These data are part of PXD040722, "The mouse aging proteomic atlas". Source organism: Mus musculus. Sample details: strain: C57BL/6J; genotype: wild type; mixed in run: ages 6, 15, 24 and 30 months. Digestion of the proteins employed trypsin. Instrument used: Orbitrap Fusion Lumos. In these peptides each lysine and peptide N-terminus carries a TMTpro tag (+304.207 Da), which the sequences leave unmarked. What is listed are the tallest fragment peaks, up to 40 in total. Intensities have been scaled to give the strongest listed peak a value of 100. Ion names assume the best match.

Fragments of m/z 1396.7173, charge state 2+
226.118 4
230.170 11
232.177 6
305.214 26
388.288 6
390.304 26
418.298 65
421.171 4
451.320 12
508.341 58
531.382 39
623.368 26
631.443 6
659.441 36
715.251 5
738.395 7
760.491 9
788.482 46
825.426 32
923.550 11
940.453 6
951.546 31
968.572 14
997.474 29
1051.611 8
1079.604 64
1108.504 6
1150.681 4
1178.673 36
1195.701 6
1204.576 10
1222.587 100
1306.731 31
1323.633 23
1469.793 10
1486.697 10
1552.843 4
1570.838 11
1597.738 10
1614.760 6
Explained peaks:
  226.12 internal-PQ
  305.21 cleaved tag
  390.30 a1
  418.30 b1
  421.17 internal-QEY
  451.32 y1
  508.34 y2
  531.38 b2
  623.37 y3
  631.44 a3
  659.44 b3
  738.40 y4
  760.49 a4
  788.48 b4
  825.43 y5
  923.55 a5
  940.45 y6
  951.55 b5
  997.47 y7
  1051.61 a6
  1079.60 b6
  1108.50 y8-NH3
  1150.68 a7
  1178.67 b7
  1204.58 y9-H2O
  1222.59 y9
  1306.73 b8
  1323.63 y10
  1469.79 b9
  1486.70 y11
  1552.84 b10-H2O
  1570.84 b10
  1597.74 y12-NH3
  1614.76 y12
Proposed peptides:
1) ILQEYQVQYTPQGDSDDGK, probability 0.99
Modifications: only the fixed ones | Elemental formula: C110[13C]14H192N26[15N]4O42 | Mass error: +1.4 ppm | Protein: Glutaminase kidney isoform, mitochondrial (Gls, D3Z7P3) | Protein positions: 643-661 | Taxon: Mus musculus | Precursor neutral mass: 2791.420 Da | Residues the ladder does not order: P11-Q12